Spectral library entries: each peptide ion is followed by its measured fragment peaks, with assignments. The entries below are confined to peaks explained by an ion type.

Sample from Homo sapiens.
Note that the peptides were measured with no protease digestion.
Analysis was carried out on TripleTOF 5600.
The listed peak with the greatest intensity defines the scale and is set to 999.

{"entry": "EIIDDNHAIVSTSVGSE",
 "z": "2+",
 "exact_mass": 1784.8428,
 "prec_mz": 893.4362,
 "peak_list": [[1021.49, 999, "b9"], [908.41, 805, "b8"], [215.14, 799, "a2"], [1003.48, 643, "b9-H2O"], [1120.56, 494, "b10"], [274.10, 456, "y3-H2O"], [292.12, 442, "y3"], [243.13, 436, "b2"], [1377.67, 421, "b13-H2O"], [235.09, 361, "y2"], [666.30, 352, "y7"], [1102.56, 347, "b10-H2O"], [819.37, 316, "b7-H2O"], [217.08, 304, "y2-H2O"], [148.06, 297, "y1"], [890.41, 290, "b8-H2O"], [837.38, 285, "b7"], [1189.60, 279, "b11-H2O"], [391.18, 278, "y4"], [1476.76, 267, "b14-H2O"]]}
ID confidence: fairly confident, 90%

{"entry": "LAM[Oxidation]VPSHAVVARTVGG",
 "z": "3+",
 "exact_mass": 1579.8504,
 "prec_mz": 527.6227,
 "peak_list": [[1150.64, 999, "y12"], [1396.75, 930, "y14"], [829.48, 775, "y9"], [659.39, 681, "y7"], [758.45, 653, "y8"], [1467.77, 616, "y15"], [1249.69, 525, "y13"], [1053.57, 401, "y11"], [560.32, 353, "y6"], [185.13, 339, "b2"], [157.13, 278, "a2"], [110.07, 272, "imm. H"]]}
ID confidence: confident, 99%

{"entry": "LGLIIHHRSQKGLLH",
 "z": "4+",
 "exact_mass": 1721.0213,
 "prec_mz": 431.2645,
 "peak_list": [[1722.03, 999, "precursor"], [1608.95, 666, "y14"], [1551.92, 181, "y13"], [156.08, 174, "y1"], [1325.76, 141, "y11"], [1075.61, 119, "y9"], [1438.83, 117, "y12"], [1057.60, 111, "y9-H2O"], [284.20, 66, "b3"], [143.12, 49, "a2"], [171.11, 44, "b2"], [251.15, 43, "y2-H2O"], [920.54, 40, "y8-H2O"], [727.44, 38, "b13 2+"], [269.16, 37, "y2"], [938.55, 32, "y8"], [1590.95, 28, "y14-H2O"], [1340.80, 26, "b12"]]}
ID confidence: confident, 99%

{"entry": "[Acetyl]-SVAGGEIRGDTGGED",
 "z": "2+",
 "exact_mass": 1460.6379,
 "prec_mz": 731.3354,
 "peak_list": [[1162.50, 999, "y12"], [211.11, 627, "b2-H2O"], [229.12, 560, "b2"], [300.15, 556, "b3"], [984.48, 429, "b10"], [919.42, 412, "y9"], [1105.47, 376, "y11"], [1085.54, 361, "b11"], [806.33, 315, "y8"], [245.08, 298, "y2-H2O"], [1144.48, 290, "y12-H2O"], [1199.56, 286, "b13"], [1233.53, 248, "y13"], [1048.46, 244, "y10"]]}
ID confidence: fairly confident, 90%